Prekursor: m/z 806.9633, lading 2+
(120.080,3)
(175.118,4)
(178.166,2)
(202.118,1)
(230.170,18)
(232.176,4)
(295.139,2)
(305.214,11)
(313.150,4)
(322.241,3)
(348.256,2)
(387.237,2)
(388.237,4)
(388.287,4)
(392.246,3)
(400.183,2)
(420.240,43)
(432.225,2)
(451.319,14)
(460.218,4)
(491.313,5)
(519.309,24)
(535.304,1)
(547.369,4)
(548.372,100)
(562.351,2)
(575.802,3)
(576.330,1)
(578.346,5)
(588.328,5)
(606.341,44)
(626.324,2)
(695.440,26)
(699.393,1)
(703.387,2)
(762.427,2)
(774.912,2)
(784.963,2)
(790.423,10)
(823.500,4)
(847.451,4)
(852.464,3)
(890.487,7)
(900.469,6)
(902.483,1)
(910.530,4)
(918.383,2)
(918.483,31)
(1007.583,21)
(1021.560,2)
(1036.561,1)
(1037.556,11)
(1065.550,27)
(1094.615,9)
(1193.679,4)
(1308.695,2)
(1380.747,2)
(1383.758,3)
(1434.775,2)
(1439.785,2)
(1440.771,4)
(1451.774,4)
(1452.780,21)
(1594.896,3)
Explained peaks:
y(1) +K(+304.21): 451.319
y(2) +P: 548.372
y(3) +F: 695.440
y(4) +Q: 823.500
y(5) +S: 910.530
y(6) +P: 1007.583
y(7) +S: 1094.615
y(8) +V: 1193.679
b(1) +(+304.21)-D: 420.240
b(2) +V: 519.309
b(3) +S: 606.341
b(4) +P: 703.387
b(5) +S: 790.423
b(6) +Q: 918.483
b(7) +F: 1065.550
b(3)-H2O: 588.328
b(6)-H2O: 900.469
a(1): 392.246
a(2): 491.313
a(3): 578.346
a(5): 762.427
a(6): 890.487
a(7): 1037.556
int. PSQ-H2O: 295.139
int. PSQ: 313.150
int. SPSQ: 400.183
int. PSQF: 460.218
imm. F: 120.080
intact tag: 305.214
Likeliest peptide: (+304.21)-DVSPSQFPK(+304.21), 99%
Modifications: a TMTpro tag on the N-terminus and a TMTpro tag on K9; Molecular formula: C61[13C]14H119N13[15N]4O21; Theoretical neutral mass: 1611.9118 Da; Intensity explained: 78%; Cleavages seen: 8 of 8; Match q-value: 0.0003; Taxon: Mus musculus; Neutral mass: 1611.912 Da; Stretches of unproven order: none

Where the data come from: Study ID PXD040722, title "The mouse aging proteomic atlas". Organism: Mus musculus. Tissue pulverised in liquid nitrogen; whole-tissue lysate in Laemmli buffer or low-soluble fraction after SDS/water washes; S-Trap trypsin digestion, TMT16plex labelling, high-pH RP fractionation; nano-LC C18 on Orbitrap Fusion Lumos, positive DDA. Recorded for this sample: strain: C57BL/6J; genotype: wild type; mixed in run: ages 6, 15, 24 and 30 months. Proteins were proteolysed with trypsin. Run on Orbitrap Fusion Lumos.